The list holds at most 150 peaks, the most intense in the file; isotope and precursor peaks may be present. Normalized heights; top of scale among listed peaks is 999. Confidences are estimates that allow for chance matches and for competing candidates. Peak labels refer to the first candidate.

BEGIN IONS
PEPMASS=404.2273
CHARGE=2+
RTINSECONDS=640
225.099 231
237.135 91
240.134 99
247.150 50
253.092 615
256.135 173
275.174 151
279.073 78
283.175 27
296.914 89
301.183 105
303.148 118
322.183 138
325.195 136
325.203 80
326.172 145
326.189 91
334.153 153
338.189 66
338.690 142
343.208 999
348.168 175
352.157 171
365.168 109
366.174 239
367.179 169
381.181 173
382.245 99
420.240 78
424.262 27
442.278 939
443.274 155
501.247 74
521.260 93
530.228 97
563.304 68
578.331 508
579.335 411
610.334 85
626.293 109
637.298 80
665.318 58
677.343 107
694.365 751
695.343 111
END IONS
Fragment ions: 343.208 [y3], 442.278 [y4], 694.365 [y6], 366.174 [b3], 677.343 [y6-NH3], 348.168 [b3-H2O], 338.189 [a3], 225.099 [DH-CO internal], 237.135 [HV internal], 253.092 [DH internal]
Top candidate: IDHVPAR [favoured, 80%]; alternatively other [outside chance, 20%]
Neutral mass: 806.440 Da

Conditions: Organism(s): Caulobacter vibrioides NA1000. Sample details: strain: NA1000; medium: PYE. For digestion, trypsin was used. The experiment used timsTOF Pro as its mass spectrometer.